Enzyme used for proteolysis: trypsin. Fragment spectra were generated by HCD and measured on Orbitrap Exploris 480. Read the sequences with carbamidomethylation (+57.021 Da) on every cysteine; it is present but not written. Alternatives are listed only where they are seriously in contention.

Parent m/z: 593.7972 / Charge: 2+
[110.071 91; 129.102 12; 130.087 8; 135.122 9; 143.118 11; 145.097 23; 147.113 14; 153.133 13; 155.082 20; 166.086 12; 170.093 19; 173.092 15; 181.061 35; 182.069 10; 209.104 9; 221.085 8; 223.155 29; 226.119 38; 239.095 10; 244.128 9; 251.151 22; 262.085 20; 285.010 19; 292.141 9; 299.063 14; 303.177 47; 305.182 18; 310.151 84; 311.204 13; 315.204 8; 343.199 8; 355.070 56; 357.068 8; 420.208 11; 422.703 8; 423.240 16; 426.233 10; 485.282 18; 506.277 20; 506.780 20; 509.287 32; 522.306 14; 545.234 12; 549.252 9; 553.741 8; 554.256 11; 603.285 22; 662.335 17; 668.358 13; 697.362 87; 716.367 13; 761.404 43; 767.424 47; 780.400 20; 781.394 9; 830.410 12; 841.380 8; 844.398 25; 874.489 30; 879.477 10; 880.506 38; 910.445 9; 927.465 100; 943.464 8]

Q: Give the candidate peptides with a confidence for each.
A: ATAVM(+15.99)PDGQFK(+6.02)
Confidence: near certain, 99%
Alternative assignments: none

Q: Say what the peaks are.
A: y1-H2O at 135.122 | a2 at 145.097 | y1 at 153.133 | b2-H2O at 155.082 | b2 at 173.092 | b3-H2O at 226.119 | b3 at 244.128 | a4 at 315.204 | b4 at 343.199 | y7^2+ at 422.703 | b5-CH4SO at 426.233 | y4 at 485.282 | y6 at 697.362 | y7-CH4SO at 780.400 | y7 at 844.398 | y8 at 943.464

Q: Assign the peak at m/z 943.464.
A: Peak at m/z 943.464, assigned y8: the last 8 residues (VMPDGQFK), charge 1+.

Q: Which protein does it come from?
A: Peroxiredoxin-1 (Prdx1, P35700), residues 17 to 27.

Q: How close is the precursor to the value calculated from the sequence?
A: The theoretical value, m/z 593.7970, yields a relative error of +0.3 ppm.

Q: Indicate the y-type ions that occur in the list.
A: y1, y4, y6, y7 and y8.